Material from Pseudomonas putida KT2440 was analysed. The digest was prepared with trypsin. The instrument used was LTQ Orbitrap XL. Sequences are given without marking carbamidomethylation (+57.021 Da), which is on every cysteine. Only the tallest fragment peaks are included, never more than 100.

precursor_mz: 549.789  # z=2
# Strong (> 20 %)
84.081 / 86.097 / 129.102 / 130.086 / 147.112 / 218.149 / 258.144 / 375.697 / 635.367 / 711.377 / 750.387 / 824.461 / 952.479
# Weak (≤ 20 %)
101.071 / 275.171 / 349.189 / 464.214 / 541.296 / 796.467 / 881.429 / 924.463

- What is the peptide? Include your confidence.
  IRHLDDMAK
P(correct): 0.99

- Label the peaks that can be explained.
  - immonium K-NH3, 84.081
- immonium L/I, 86.097
- y1-H2O, 129.102
- y1-NH3, 130.086
- y1, 147.112
- y2, 218.149
- y3, 349.189
- b6++, 375.697
- y4, 464.214
- b5, 635.367
- b6, 750.387
- b7, 881.429

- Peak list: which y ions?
  y1, y2, y3 and y4.

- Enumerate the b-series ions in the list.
  b5, b6 and b7.

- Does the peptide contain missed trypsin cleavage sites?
  missed=1; after R2.

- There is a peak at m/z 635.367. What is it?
  Peak m/z 635.367 -> b5: the first 5 residues (IRHLD), charge 1+.